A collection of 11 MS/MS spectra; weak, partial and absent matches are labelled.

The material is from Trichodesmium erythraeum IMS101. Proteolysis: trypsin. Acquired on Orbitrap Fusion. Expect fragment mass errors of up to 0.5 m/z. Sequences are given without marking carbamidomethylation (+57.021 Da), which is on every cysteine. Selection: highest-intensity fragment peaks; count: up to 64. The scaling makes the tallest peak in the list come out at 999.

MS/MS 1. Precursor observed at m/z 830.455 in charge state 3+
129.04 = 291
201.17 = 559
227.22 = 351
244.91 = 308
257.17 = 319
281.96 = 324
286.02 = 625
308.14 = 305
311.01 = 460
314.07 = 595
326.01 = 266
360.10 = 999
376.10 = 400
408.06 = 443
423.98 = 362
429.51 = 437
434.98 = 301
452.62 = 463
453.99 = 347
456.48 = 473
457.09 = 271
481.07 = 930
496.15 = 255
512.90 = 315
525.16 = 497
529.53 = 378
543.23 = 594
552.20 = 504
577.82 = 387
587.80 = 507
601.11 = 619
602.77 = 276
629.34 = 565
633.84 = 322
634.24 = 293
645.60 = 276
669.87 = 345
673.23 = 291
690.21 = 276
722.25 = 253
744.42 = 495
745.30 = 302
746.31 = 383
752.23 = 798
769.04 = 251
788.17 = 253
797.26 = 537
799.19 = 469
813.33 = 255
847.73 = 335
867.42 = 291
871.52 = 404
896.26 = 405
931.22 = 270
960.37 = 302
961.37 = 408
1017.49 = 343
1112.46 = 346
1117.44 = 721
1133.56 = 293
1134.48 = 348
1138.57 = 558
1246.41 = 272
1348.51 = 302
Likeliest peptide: AGQSLLIIAEDIEGEALATLVVNK with a sodium ion in place of a proton (+21.982 Da); the site is not settled (fairly high, 90%)
Annotation:
- 129.04: b2
- 257.17: b3
- 326.01: b4-18
- 360.10: y3
- 457.09: b5
- 529.53: y10^2
- 673.23: y6
- 744.42: y7
- 745.30: y7+i
- 847.73: y16^2
- 867.42: b9
- 960.37: y18^2
- 1017.49: y19^2
- 1117.44: y21^2
- 1133.56: b11

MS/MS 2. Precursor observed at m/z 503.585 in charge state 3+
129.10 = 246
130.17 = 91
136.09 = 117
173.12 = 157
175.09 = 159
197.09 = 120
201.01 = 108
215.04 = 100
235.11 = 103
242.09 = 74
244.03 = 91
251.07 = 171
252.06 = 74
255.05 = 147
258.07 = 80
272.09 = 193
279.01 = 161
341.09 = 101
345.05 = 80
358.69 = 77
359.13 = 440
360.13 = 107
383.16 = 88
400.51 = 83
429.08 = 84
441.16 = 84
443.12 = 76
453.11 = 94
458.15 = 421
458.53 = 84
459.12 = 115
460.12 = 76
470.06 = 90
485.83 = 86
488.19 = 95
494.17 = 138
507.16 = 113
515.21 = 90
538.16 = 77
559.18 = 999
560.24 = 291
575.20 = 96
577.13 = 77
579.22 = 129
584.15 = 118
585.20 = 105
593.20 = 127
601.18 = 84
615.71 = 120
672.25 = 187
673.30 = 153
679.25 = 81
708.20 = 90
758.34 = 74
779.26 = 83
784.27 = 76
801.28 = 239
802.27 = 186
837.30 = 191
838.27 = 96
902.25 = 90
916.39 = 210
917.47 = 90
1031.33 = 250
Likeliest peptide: MFAKDN[Deamidated]EITVSPR (high, 98%)
Molecular formula: C65H105N17O22S
Annotation:
- 175.09: y1
- 251.07: a2
- 255.05: y2-17
- 272.09: y2
- 279.01: b2
- 341.09: y3-18
- 359.13: y3
- 360.13: y3+i
- 441.16: y4-17
- 458.15: y4
- 559.18: y5
- 560.24: y5+i
- 575.20: b5-18
- 593.20: b5
- 615.71: y11^2
- 672.25: y6
- 708.20: b6
- 784.27: y7-17
- 801.28: y7
- 837.30: b7
- 838.27: b7+i
- 916.39: y8
- 917.47: y8+i
- 1031.33: y9

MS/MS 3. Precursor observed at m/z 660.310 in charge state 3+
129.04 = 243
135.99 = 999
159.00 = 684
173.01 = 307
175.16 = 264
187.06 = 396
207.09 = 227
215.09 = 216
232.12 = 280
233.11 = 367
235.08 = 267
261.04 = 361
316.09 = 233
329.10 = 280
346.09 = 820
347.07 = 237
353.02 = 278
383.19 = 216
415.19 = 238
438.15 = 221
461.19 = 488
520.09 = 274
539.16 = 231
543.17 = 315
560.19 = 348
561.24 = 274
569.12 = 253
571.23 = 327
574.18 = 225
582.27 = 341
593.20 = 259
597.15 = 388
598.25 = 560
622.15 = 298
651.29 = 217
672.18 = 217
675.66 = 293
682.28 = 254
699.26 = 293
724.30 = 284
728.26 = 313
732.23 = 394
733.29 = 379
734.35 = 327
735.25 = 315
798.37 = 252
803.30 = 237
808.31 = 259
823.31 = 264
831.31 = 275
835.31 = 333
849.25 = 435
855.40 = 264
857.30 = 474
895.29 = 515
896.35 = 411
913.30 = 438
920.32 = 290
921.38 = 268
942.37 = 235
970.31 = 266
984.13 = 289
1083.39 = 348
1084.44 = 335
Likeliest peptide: MEASDHWIIYATVDNGR isolated at M+1 (high, 99%)
Molecular formula: C86H128N24O28S
Annotation:
- 135.99: imm(Y)
- 159.00: imm(W)
- 175.16: y1
- 232.12: y2
- 233.11: a2
- 261.04: b2
- 329.10: y3-17
- 346.09: y3
- 461.19: y4
- 560.19: y5
- 732.23: y7
- 857.30: b7
- 895.29: y8
- 970.31: b8
- 1083.39: b9

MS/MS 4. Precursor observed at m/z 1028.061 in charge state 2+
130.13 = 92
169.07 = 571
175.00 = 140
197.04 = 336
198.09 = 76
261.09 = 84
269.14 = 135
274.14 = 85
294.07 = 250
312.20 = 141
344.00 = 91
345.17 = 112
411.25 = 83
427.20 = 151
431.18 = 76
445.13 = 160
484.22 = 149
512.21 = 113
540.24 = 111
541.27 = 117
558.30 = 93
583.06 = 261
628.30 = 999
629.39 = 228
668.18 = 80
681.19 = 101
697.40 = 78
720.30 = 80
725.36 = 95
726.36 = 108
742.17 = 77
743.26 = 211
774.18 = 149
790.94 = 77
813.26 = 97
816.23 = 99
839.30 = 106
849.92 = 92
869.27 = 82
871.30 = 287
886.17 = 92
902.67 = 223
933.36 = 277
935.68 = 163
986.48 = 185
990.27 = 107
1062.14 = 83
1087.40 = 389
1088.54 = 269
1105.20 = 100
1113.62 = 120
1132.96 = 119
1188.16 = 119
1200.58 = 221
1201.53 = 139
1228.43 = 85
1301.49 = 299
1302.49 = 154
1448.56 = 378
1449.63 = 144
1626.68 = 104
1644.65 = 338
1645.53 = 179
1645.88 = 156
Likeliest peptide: LTPVPVFTITDQN[Deamidated]GSPLVR (fairly high, 95%)
Molecular formula: C93H151N23O29
Annotation:
- 175.00: y1
- 197.04: b2-18
- 274.14: y2
- 294.07: b3-18
- 312.20: b3
- 411.25: b4
- 484.22: y4
- 628.30: y6
- 629.39: y6+i
- 725.36: y7-18 or y13^2
- 726.36: a7
- 743.26: y7
- 774.18: y14^2
- 871.30: y8
- 986.48: y9
- 1087.40: y10
- 1088.54: y10+i
- 1200.58: y11
- 1201.53: y11+i
- 1301.49: y12
- 1302.49: y12+i
- 1448.56: y13
- 1449.63: y13+i
- 1626.68: y15-18
- 1644.65: y15
- 1645.53: y15+i

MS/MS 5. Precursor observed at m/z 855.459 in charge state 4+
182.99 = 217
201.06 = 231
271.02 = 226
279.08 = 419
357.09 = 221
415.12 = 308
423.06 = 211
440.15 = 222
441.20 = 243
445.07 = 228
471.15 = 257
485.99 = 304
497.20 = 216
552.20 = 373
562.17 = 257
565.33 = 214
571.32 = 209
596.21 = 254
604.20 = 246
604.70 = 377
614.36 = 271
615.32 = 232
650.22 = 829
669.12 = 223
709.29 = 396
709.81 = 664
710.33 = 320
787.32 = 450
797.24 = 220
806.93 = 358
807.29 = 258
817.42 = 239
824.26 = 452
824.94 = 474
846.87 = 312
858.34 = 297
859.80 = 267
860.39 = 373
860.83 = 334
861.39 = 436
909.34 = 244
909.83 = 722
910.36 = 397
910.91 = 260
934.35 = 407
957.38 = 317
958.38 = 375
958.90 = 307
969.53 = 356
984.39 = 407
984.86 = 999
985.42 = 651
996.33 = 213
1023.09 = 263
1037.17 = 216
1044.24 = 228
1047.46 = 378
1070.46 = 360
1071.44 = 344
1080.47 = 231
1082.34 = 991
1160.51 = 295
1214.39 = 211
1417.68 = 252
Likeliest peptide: LQDLLEQVFN[Deamidated]GNQVVATEPIHIVEDITKPR isolated at M+2 (low, 60%); alternatively LQDLLEQVFNGN[Deamidated]QVVATEPIHIVEDITKPR isolated at M+2 (very low, 25%); alternatively another sequence or form (very low, 15%)
Annotation, taking the likeliest candidate:
- 357.09: b3
- 565.33: b5-18
- 614.36: y5
- 858.34: y7
- 860.39: y15^2
- 909.83: y16^2
- 957.38: y8
- 958.90: y17^2
- 1023.09: y18^2
- 1070.46: y9
- 1080.47: y19^2
- 1417.68: y12 or y25^2

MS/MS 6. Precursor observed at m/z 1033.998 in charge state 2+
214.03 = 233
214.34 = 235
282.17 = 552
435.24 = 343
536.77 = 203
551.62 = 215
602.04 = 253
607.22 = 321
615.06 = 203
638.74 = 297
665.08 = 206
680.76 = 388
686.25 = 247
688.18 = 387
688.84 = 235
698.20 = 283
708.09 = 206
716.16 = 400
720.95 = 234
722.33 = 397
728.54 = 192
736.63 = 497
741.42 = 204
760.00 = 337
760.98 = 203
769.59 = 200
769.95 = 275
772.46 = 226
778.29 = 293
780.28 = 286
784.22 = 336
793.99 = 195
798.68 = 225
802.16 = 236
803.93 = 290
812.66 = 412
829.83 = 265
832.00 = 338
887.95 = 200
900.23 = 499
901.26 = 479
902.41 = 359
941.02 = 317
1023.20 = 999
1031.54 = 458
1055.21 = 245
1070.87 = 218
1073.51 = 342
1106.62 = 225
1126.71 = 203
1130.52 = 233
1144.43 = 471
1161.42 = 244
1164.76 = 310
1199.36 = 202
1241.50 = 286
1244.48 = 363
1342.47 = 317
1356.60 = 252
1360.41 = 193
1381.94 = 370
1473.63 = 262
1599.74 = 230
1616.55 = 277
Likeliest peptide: QIPIAANDNGGNDVNN[Deamidated]VNAR (very low, 30%); alternatively QIPIAANDNGGNDVN[Deamidated]NVNAR (very low, 20%); alternatively QIPIAANDNGGNDVNNVN[Deamidated]AR (very low, 15%); alternatively another sequence or form (very low, 35%)
Annotation, taking the likeliest candidate:
- 214.03: a2
- 435.24: b4-17
- 680.76: y13^2
- 688.18: y6
- 1073.51: y10
- 1130.52: y11
- 1244.48: y12
- 1473.63: y14

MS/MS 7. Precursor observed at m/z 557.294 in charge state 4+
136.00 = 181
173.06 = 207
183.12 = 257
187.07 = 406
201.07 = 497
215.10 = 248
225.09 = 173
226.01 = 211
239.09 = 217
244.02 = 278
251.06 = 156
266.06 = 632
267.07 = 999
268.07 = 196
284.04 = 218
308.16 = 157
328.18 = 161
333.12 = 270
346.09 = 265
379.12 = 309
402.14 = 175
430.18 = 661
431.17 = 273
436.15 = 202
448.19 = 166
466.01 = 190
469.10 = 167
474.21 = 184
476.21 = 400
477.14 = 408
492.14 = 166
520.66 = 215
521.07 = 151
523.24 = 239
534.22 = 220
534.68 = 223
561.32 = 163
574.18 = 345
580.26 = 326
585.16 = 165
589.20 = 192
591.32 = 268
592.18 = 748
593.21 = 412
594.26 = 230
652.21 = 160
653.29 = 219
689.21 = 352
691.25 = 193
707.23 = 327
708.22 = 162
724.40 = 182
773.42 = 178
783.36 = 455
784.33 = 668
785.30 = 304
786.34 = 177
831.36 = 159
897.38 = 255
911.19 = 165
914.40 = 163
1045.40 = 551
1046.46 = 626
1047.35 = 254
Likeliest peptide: HEPIDPIAGHIPGAINYPWK isolated at M+1 (high, 99%)
Molecular formula: C105H153N27O27
Annotation:
- 136.00: imm(Y)
- 239.09: b4^2 or a2
- 267.07: b2
- 333.12: y2
- 346.09: b3-18
- 430.18: y3
- 477.14: b4
- 523.24: y9^2
- 534.68: b10^2
- 574.18: b5-18
- 580.26: y10^2
- 592.18: b5
- 593.21: y4
- 689.21: b6
- 707.23: y5
- 708.22: y5+i
- 784.33: b7-18
- 785.30: b7-18+i
- 1045.40: y9

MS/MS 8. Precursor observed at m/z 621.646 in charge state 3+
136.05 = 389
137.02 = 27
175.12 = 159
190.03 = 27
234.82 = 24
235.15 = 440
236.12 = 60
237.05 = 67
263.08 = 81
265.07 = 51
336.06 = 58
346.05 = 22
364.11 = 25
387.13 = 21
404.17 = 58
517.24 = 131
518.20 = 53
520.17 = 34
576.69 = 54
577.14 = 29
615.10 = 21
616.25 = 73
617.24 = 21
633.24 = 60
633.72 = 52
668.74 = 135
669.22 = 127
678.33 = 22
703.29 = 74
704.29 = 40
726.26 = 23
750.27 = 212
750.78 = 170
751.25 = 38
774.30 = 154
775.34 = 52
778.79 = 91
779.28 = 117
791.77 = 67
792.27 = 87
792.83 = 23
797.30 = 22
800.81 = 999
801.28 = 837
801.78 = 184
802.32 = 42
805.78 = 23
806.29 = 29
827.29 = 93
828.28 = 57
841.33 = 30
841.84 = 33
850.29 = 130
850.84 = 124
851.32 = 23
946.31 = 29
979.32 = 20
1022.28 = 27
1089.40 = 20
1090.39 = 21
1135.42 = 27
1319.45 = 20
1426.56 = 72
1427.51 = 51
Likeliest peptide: YVTYALLAGDASVLNDR with a sodium ion in place of a proton (+21.982 Da); the site is not settled (fairly high, 90%)
Annotation:
- 136.05: imm(Y)
- 175.12: y1
- 235.15: a2
- 263.08: b2
- 336.06: a3
- 346.05: b3-18
- 364.11: b3
- 387.13: y3-17
- 404.17: y3
- 517.24: y4
- 518.20: y4+i
- 520.17: y10^2
- 576.69: y11^2
- 616.25: y5
- 617.24: y5+i
- 633.24: y12^2
- 668.74: y13^2
- 703.29: y6
- 704.29: y6+i
- 750.27: y14^2
- 774.30: y7
- 775.34: y7+i
- 778.79: b15-18^2 or b15-17^2
- 792.27: y15-17^2 or y15-18^2
- 800.81: y15^2
- 806.29: b7-18
- 841.33: y16-18^2
- 850.29: y16^2
- 1089.40: b10

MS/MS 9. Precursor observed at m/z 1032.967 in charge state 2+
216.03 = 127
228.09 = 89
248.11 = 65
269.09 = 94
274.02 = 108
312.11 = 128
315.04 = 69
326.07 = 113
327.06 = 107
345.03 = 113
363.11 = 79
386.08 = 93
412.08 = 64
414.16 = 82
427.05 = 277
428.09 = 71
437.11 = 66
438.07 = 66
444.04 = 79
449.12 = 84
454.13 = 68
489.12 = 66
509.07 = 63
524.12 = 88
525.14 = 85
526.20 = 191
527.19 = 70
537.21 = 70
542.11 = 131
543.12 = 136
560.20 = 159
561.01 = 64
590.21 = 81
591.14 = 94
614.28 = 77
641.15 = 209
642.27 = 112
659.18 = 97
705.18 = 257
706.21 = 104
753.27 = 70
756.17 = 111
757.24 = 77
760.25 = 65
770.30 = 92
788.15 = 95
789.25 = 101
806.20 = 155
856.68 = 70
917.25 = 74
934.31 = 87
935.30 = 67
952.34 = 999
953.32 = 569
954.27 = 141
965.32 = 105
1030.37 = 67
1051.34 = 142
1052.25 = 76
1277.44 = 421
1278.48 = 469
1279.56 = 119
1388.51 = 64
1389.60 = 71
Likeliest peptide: AN[Deamidated]SASQVEPEVPVDDYDTK (fairly high, 95%)
Molecular formula: C87H133N21O37
Annotation:
- 248.11: y2
- 274.02: b3
- 345.03: b4
- 363.11: y3
- 414.16: b5-18
- 509.07: y4-17
- 526.20: y4
- 527.19: y4+i
- 542.11: b6-18
- 543.12: b6-17
- 560.20: b6
- 561.01: b6+i
- 591.14: y10^2
- 641.15: y5 or b7-18
- 659.18: b7
- 753.27: y13^2
- 756.17: y6
- 760.25: a8
- 770.30: b8-18
- 788.15: b8
- 934.31: y8-18
- 952.34: y8
- 953.32: y8+i
- 1051.34: y9
- 1052.25: y9+i
- 1277.44: y11
- 1388.51: y12-18
- 1389.60: y12-17

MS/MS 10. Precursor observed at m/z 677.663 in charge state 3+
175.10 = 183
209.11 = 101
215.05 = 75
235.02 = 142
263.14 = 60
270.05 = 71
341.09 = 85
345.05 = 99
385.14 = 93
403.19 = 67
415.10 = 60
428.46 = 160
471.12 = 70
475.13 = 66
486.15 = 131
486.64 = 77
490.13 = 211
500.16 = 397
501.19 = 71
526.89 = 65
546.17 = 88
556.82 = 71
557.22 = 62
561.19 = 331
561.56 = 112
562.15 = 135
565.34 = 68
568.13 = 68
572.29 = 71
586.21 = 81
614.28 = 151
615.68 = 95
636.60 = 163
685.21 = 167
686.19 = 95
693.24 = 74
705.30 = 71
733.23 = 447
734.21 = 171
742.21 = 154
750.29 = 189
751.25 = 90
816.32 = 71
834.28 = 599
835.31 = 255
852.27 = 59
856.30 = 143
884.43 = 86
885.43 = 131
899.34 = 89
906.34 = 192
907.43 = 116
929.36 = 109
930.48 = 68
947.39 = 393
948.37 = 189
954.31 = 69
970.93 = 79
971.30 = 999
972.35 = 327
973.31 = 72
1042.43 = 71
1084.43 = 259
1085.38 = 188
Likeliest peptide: DRLN[Deamidated]GGAGNDILTGDASIDR (high, 98%)
Molecular formula: C81H135N27O34
Annotation:
- 175.10: y1
- 385.14: b3
- 403.19: y3
- 486.15: b10^2
- 490.13: y4
- 500.16: b4
- 501.19: b4+i
- 557.22: b5
- 561.19: y5
- 586.21: a6
- 614.28: b6
- 685.21: b7
- 686.19: b7+i
- 733.23: y7
- 734.21: y7+i
- 742.21: b8
- 816.32: y8-18
- 834.28: y8
- 835.31: y8+i
- 856.30: b9
- 929.36: y9-18 or b19^2
- 947.39: y9
- 948.37: y9+i
- 954.31: b10-17
- 971.30: b10
- 972.35: b10+i
- 1042.43: y10-18
- 1084.43: b11
- 1085.38: b11+i

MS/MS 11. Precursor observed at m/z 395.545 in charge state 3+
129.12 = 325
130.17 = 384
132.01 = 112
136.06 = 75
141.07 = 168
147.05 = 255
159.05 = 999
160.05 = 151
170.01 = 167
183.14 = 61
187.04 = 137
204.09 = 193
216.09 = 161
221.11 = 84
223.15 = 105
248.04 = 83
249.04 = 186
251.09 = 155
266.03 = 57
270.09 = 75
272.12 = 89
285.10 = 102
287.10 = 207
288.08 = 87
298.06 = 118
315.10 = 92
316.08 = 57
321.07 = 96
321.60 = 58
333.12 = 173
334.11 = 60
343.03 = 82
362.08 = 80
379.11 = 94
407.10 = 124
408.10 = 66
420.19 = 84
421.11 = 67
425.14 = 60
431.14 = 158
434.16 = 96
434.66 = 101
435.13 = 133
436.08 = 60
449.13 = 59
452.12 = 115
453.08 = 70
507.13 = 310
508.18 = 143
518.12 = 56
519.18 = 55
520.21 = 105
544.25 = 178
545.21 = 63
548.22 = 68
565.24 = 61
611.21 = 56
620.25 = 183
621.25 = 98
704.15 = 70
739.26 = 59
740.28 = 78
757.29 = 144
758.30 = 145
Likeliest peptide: IWQHLSSWK (fairly high, 90%)
Molecular formula: C57H81N15O13
Annotation:
- 129.12: y1-18
- 147.05: y1
- 159.05: imm(W)
- 272.12: a2
- 315.10: y2-18
- 333.12: y2
- 379.11: y6^2
- 420.19: y3
- 507.13: y4
- 508.18: y4+i
- 520.21: b8^2
- 548.22: b4-17
- 565.24: b4
- 620.25: y5
- 621.25: y5+i
- 739.26: y6-18
- 740.28: y6-17
- 757.29: y6